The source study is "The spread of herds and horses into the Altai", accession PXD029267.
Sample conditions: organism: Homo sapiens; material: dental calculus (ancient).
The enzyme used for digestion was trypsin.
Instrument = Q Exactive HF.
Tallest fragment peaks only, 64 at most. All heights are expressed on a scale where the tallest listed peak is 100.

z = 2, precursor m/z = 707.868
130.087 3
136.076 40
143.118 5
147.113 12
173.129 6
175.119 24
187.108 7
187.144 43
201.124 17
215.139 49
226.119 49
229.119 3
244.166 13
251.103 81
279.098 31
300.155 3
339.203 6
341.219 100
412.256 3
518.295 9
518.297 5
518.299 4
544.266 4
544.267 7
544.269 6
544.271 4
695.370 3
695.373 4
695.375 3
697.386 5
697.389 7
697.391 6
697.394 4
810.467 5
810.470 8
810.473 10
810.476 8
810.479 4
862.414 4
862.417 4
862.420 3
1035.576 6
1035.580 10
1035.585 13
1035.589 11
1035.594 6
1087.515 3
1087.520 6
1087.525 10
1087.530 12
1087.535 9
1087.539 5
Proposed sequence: DYTPQIGDIAPPK, 0.99
Modifications: none | Calculated monoisotopic mass: 1413.7140 Da | Bond coverage: 8 of 12 | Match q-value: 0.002 | Order taken from the database: D1-Y2, P4-Q5, G7-I9
Peak assignments: 130.087 = y1-NH3, 136.076 = immonium Y, 147.113 = y1, 201.124 = int DI-CO, 226.119 = int PQ, 229.119 = int DI, 244.166 = y2, 251.103 = a2, 279.098 = b2, 300.155 = int DIA, 339.203 = int PQI, 341.219 = y3, 412.256 = y4, 518.295 = y10 2+, 697.389 = y7, 810.473 = y8, 1035.585 = y10